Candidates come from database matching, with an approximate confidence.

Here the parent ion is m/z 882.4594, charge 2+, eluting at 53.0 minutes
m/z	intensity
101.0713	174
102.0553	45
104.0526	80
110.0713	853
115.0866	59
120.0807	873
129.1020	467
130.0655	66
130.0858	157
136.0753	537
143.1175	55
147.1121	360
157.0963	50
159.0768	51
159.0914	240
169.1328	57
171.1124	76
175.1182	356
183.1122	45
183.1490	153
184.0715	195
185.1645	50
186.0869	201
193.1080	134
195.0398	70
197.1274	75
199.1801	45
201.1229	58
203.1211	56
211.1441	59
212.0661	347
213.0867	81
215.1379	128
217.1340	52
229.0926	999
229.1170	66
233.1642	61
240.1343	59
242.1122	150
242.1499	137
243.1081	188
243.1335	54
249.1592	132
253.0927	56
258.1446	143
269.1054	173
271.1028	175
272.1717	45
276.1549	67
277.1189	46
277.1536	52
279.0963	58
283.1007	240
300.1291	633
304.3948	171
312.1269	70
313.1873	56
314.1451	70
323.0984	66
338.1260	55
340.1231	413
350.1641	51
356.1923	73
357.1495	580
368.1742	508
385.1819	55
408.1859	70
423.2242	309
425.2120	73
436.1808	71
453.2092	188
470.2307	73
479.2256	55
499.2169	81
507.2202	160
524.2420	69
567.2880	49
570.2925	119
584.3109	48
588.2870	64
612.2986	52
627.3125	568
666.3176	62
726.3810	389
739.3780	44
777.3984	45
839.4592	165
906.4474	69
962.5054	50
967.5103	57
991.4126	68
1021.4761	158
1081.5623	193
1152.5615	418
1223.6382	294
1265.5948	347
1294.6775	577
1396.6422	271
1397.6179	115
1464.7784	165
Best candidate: NNAGIAAANQIVGFFEK
Conf.: confident
Chemical formula: C79H122N22O24
Precursor mass error: +2.3 ppm
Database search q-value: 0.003
Termini: one end was not made by the enzyme
Order taken from the database: none
Ions assigned:
147.11 y1
276.15 y2
423.22 y3
570.29 y4
627.31 y5
726.38 y6
839.46 y7
967.51 y8
1081.56 y9
1223.64 y11
1294.68 y12
1464.78 y14
229.09 b2
300.13 b3
357.15 b4
470.23 b5
612.30 b7
129.10 y1-H2O
130.09 y1-NH3
258.14 y2-H2O
212.07 b2-NH3
283.10 b3-NH3
340.12 b4-NH3
453.21 b5-NH3
524.24 b6-NH3
666.32 b8-NH3
584.31 a7
143.12 int(GI-CO)
157.10 int(VG)
171.11 int(GI)
186.09 int(NA)
242.15 int(QI)
243.11 int(NQ)
277.12 int(FE)
313.19 int(AGIA)
314.15 int(ANQ)
356.19 int(NQI)
385.18 int(AANQ)
101.07 immonium Q
102.06 immonium E
120.08 immonium F

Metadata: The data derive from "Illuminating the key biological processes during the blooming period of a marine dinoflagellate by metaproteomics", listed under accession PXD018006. Sample from Prorocentrum donghaiense. Metaproteomic comparison of field-collected cells of the bloom-forming marine dinoflagellate Prorocentrum donghaiense at non-bloom, mid-bloom and late-bloom stages, asking how high biomass growth is sustained under low CO2 and inorganic nutrients. The deposited runs appear to be high-pH fractions of peptide samples. Sample details: material: cells (field phytoplankton); setting: coastal sea, dinoflagellate bloom area; extract: tryptic peptides, high-pH reversed-phase fraction. Protein cleavage by trypsin. Recorded with HCD fragmentation (instrument: Q Exactive HF).